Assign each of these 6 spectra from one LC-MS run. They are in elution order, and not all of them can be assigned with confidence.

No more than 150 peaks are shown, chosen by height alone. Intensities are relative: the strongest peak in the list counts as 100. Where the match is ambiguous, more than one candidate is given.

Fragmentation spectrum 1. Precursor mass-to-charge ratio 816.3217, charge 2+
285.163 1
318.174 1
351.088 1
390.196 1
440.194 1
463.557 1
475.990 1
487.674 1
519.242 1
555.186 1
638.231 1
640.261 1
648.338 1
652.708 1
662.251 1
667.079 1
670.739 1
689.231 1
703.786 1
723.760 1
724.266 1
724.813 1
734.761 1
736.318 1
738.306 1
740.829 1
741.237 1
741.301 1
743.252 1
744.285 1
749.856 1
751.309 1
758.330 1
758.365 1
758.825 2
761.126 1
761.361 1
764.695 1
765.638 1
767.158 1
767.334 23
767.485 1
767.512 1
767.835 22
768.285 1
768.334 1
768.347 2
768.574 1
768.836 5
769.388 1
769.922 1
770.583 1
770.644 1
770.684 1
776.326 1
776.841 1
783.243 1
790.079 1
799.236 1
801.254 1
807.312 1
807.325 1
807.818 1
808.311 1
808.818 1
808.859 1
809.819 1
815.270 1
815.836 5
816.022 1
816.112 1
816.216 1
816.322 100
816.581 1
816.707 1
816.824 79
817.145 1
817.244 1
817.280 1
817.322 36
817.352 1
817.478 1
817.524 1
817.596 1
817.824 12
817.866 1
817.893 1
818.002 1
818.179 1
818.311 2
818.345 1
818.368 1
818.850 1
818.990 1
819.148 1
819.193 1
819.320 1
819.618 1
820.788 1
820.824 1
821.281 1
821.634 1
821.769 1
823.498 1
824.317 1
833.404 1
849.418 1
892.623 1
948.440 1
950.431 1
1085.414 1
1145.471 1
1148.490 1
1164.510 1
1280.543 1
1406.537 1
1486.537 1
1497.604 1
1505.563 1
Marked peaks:
ion	m/z
y3 +NEK	390.196
y4 +E	519.242
y7 +GEK	833.404
y8 +D	948.440
y10 +SE	1164.510
y11^2 +D	640.261
y12^2 +S[Phospho]	723.760
b5	555.186
b7 +ED	799.236
y6-H2O	758.365
b13-NH3^2	734.761
precursor-H3PO4^2	767.334
precursor-H2O^2	807.325
precursor^2	816.322
y12^2 isotope	724.266
precursor-H3PO4^2 isotope	767.835
precursor-H3PO4^2 2nd isotope	768.334
precursor^2 isotope	816.824
Suggested sequence: GKS[Phospho]DSEDGEKENEK (98%)
Chemical formula: C60H99N18O33P; Mass error: -4.4 ppm; Order taken from the database: G1-K2, G8-K10, N12-K14

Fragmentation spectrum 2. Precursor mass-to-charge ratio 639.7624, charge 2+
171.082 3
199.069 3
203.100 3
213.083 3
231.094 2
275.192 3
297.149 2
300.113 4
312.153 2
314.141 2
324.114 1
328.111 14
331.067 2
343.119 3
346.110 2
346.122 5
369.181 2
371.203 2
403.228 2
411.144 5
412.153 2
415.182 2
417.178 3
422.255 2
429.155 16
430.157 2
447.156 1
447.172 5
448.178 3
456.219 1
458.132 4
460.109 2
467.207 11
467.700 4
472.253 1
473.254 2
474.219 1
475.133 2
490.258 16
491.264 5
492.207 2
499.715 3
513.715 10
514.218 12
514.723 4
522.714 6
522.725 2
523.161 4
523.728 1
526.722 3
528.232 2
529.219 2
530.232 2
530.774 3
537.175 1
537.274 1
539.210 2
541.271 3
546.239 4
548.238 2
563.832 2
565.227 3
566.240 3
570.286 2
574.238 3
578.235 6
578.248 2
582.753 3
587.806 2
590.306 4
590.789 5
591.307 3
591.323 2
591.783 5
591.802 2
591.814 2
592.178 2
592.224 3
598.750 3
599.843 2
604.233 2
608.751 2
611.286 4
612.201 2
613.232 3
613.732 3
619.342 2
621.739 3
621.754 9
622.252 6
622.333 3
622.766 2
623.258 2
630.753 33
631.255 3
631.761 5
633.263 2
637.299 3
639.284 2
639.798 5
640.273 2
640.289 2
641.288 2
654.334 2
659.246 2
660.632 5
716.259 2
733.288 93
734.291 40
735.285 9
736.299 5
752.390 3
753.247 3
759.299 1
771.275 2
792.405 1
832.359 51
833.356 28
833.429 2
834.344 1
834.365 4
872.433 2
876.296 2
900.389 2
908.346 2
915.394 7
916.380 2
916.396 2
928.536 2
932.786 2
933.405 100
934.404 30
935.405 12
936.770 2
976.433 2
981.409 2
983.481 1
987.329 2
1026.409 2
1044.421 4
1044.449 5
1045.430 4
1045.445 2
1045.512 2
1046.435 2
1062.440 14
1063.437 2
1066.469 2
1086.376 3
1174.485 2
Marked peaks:
ion	m/z
y3 +EVR	403.228
y4 +S	490.258
y5 +Y[Phospho]	733.288
y6 +V	832.359
y7 +T	933.405
y7^2	467.207
y8 +E	1062.440
b3 +DTE	346.122
b4 +T	447.172
b5 +V	546.239
b7 +Y[Phospho]S	876.296
y4-H2O	472.253
y5-NH3	716.259
y7-H2O	915.394
y7-NH3	916.380
y8-H2O	1044.449
y8-H2O^2	522.725
b2-H2O	199.069
b3-H2O	328.111
b4-H2O	429.155
b5-H2O	528.232
b8-H2O	987.329
precursor-H2O^2	630.753
internal Y[Phospho]S	331.067
internal Y[Phospho]SE	460.109
b4-H2O isotope	430.157
b4 isotope	448.178
y4 isotope	491.264
precursor-H2O^2 isotope	631.255
y5 isotope	734.291
y6 isotope	833.356
y6 2nd isotope	834.365
y7-H2O isotope	916.396
y7 isotope	934.404
y7 2nd isotope	935.405
y8-H2O isotope	1045.445
y8 isotope	1063.437
Suggested sequence: DTETVY[Phospho]SEVR (99%)
Chemical formula: C50H80N13O24P; Mass error: -5.8 ppm; Order taken from the database: D1-T2, E8-R10

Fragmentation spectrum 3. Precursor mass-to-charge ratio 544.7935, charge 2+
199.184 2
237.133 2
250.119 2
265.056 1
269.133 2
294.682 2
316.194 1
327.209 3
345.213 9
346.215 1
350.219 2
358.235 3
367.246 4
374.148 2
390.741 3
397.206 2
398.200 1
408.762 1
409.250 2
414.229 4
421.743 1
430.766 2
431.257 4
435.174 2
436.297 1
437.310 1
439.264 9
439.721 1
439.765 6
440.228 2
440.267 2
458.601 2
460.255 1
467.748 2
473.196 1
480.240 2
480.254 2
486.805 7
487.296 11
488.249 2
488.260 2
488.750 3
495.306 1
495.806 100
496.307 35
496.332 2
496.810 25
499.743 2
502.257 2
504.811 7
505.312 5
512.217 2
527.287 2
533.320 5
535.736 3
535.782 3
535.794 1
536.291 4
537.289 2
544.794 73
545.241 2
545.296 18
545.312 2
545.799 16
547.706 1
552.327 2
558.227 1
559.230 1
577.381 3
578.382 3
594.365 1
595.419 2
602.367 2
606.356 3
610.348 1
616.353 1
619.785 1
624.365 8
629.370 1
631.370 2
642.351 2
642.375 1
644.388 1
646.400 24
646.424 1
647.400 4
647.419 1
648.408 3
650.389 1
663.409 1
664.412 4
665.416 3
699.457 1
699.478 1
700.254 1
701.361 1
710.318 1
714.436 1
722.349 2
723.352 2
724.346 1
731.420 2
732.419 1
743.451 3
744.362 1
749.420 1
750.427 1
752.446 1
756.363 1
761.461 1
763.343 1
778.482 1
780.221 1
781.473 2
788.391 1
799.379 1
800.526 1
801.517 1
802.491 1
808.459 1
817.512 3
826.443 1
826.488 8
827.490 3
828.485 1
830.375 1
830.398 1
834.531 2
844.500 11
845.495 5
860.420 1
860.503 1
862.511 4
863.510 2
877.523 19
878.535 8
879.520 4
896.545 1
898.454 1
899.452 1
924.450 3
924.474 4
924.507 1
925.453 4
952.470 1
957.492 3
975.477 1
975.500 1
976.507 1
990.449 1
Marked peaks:
ion	m/z
y3 +PTK	345.213
y4 +S[Phospho]	512.217
y6 +PL	722.349
y7^2 +R	439.721
y8 +P	975.500
y8^2	488.260
b3 +IPR	367.246
b5 +PL	577.381
y3-H2O	327.209
y4-H3PO4	414.229
y6-H3PO4	624.365
y7-H3PO4^2	390.741
y8-H3PO4	877.523
y8-H2O	957.492
y8-H3PO4^2	439.264
b3-NH3	350.219
b6-H3PO4	646.400
b7-H3PO4	743.451
b8-H3PO4	844.500
b8-H2O	924.474
b8-NH3	925.453
precursor-H3PO4^2	495.806
precursor-H2O^2	535.794
precursor-NH3^2	536.291
precursor^2	544.794
internal S[Phospho]P	265.056
y3 isotope	346.215
y8-H3PO4^2 isotope	439.765
y8-H3PO4^2 2nd isotope	440.267
precursor-H3PO4^2 isotope	496.307
precursor-H3PO4^2 2nd isotope	496.810
precursor^2 isotope	545.296
precursor^2 2nd isotope	545.799
b6-H3PO4 isotope	647.400
b6-H3PO4 2nd isotope	648.408
y6 isotope	723.352
y8 isotope	976.507
Suggested sequence: IPRPLS[Phospho]PTK (85%); else IPRPLSPT[Phospho]K (10%)
Positional isomers that this scan does not fully resolve.
Chemical formula: C46H82N13O15P; Mass error: -6.1 ppm; Order taken from the database: P4-L5, P7-K9

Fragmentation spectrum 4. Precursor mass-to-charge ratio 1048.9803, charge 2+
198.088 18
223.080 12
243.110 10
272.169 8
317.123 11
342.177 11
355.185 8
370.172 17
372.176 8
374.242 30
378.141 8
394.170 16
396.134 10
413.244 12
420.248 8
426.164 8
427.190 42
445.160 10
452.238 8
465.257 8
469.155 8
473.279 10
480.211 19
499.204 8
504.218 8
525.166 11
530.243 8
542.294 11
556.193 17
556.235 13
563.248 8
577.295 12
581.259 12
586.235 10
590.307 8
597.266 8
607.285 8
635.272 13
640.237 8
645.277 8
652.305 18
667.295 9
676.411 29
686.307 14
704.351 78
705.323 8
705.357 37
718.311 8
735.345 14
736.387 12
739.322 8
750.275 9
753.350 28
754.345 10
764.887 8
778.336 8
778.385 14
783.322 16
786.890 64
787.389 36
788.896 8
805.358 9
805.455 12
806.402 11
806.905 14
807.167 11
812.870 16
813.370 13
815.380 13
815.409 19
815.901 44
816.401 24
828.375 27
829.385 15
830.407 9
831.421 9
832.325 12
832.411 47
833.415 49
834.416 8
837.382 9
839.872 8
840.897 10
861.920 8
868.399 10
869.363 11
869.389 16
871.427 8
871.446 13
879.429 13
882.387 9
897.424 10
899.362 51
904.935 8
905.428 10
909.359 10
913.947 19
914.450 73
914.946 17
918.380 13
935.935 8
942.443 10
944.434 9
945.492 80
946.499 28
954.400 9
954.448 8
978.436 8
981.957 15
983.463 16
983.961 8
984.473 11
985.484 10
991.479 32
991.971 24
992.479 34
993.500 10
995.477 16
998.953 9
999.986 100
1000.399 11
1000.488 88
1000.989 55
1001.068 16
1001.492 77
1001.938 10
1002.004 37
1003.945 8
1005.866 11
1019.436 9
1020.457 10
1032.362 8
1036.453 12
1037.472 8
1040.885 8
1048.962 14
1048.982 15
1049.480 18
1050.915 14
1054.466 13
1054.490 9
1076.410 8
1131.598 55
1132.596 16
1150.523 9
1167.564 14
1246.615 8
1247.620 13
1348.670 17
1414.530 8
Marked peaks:
ion	m/z
y3 +NIK	374.242
y5 +SE	590.307
y6 +N	704.351
y7 +Q	832.411
y8 +I	945.492
y10 +SV	1131.598
y11 +D	1246.615
y14^2 +PQT	786.890
y15^2 +G	815.409
y16^2 +Q	879.429
b5	525.166
b7 +PQ	750.275
y7-NH3	815.380
y14-NH3^2	778.385
y15-H2O^2	806.402
y17-H2O^2	913.947
b4-H3PO4	370.172
b5-H3PO4	427.190
b7-H3PO4	652.305
b8-H3PO4	753.350
b11-H3PO4	1054.466
b12-H3PO4	1167.564
precursor-H3PO4^2	999.986
y6 isotope	705.357
y14^2 isotope	787.389
y15-H2O^2 isotope	806.905
y7 isotope	833.415
y7 2nd isotope	834.416
y8 isotope	946.499
precursor-H3PO4^2 isotope	1000.488
precursor-H3PO4^2 2nd isotope	1000.989
precursor-H3PO4^2 3rd isotope	1001.492
y10 isotope	1132.596
y11 isotope	1247.620
Suggested sequence: T[Phospho]ASQGPQTDSVIQNSENIK (70%); else TAS[Phospho]QGPQTDSVIQNSENIK (30%)
Positional isomers that this scan does not fully resolve.

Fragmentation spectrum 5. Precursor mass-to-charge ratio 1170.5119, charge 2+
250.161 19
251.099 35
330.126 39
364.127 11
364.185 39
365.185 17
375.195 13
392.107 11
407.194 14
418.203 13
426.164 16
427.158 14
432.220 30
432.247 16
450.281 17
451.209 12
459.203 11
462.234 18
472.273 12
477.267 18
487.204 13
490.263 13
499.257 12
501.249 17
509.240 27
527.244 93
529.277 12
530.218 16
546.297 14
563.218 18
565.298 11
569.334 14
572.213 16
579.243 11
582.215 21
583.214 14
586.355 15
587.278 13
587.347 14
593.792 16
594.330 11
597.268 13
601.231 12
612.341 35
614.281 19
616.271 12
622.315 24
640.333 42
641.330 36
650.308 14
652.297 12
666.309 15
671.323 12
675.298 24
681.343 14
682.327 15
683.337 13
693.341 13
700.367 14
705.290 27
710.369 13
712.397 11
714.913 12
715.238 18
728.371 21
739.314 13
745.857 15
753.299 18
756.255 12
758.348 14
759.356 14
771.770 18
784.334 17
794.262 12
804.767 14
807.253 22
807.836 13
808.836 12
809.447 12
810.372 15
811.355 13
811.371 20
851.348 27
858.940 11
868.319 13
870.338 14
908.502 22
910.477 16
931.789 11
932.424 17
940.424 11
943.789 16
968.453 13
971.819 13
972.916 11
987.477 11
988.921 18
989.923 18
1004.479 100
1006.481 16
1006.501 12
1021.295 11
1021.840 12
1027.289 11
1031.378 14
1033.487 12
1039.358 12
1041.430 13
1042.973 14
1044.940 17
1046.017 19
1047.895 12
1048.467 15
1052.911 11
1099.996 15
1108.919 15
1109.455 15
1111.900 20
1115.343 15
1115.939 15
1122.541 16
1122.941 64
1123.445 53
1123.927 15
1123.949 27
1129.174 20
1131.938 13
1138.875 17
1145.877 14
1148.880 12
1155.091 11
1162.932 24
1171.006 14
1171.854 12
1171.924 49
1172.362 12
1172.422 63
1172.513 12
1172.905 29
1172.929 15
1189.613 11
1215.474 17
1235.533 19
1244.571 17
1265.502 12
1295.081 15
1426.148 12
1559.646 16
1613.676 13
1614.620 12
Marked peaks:
ion	m/z
y5	586.355
y7 +GS[Phospho]	810.372
y9 +PP	1004.479
y15	1613.676
y18^2 +YLS	988.921
b2 +SY	251.099
b3 +L	364.185
b4 +Y	527.244
b5 +L	640.333
y4-NH3	472.273
y5-NH3	569.334
y7-H3PO4	712.397
y8-H3PO4	809.447
y13-H3PO4^2	666.309
y15-H3PO4^2	758.348
b4-H2O	509.240
b5-H2O	622.315
a4	499.257
a5	612.341
internal LYLS	477.267
b3 isotope	365.185
Suggested sequence: SYLYLSPSGNSS[Phospho]PPGS[Phospho]PTLQK (65%); else SYLYLSPSGNS[Phospho]SPPGS[Phospho]PTLQK (15%); else SYLYLSPS[Phospho]GNSSPPGS[Phospho]PTLQK (5%); else SYLYLSPSGNSS[Phospho]PPGSPT[Phospho]LQK (5%)
Positional isomers that this scan does not fully resolve.

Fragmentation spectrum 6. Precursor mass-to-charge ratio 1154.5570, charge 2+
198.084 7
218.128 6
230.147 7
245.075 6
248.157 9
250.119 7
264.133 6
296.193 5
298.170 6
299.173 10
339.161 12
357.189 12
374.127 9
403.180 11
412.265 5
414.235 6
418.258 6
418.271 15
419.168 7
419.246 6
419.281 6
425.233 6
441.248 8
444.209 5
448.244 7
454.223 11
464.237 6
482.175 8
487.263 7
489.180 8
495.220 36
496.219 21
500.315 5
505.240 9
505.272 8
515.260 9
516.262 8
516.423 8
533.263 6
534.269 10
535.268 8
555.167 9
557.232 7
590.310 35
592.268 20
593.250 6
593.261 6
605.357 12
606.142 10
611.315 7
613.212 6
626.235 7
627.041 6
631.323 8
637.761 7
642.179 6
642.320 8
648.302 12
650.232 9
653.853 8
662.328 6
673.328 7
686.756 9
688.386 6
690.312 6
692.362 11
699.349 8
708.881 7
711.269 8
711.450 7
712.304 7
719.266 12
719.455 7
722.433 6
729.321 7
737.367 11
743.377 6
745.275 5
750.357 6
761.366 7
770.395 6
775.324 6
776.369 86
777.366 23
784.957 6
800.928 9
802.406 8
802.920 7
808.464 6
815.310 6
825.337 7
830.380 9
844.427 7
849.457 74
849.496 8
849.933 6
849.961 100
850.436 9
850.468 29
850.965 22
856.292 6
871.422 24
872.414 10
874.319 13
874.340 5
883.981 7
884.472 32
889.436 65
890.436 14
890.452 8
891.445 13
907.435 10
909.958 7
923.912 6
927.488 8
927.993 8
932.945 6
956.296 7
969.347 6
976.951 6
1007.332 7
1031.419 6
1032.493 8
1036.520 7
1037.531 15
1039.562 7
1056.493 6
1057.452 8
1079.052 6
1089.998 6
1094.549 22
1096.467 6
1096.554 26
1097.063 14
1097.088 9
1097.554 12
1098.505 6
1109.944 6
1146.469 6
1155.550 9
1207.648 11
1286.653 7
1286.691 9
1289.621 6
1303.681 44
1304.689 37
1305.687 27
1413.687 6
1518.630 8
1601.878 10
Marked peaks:
ion	m/z
y2 +TK	248.157
y4 +AV	418.271
y6 +GD	590.310
y8 +GE	776.369
y10 +FL	1036.520
y13 +PLG	1303.681
y14^2 +L	708.881
y16^2 +PS	800.928
y17^2 +P	849.457
y18^2 +S[Phospho]	932.945
b4	444.209
y2-H2O	230.147
y9-NH3	872.414
y13-NH3	1286.653
y18-H3PO4^2	883.981
y19-H3PO4^2	927.488
b3-H2O	339.161
b8-H2O	874.319
b9-H3PO4	907.435
internal PPSLPL	605.357
y8 isotope	777.366
y17^2 isotope	849.961
y17^2 2nd isotope	850.468
y17^2 3rd isotope	850.965
y19-H3PO4^2 isotope	927.993
y13 isotope	1304.689
y13 2nd isotope	1305.687
Suggested sequence: DLQSS[Phospho]PPSLPLGFLGEGDAVTK (60%); else DLQS[Phospho]SPPSLPLGFLGEGDAVTK (40%)
Positional isomers that this scan does not fully resolve.

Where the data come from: Species: Homo sapiens. The proteins were cleaved with trypsin. What were the spectra measured on? autoflex.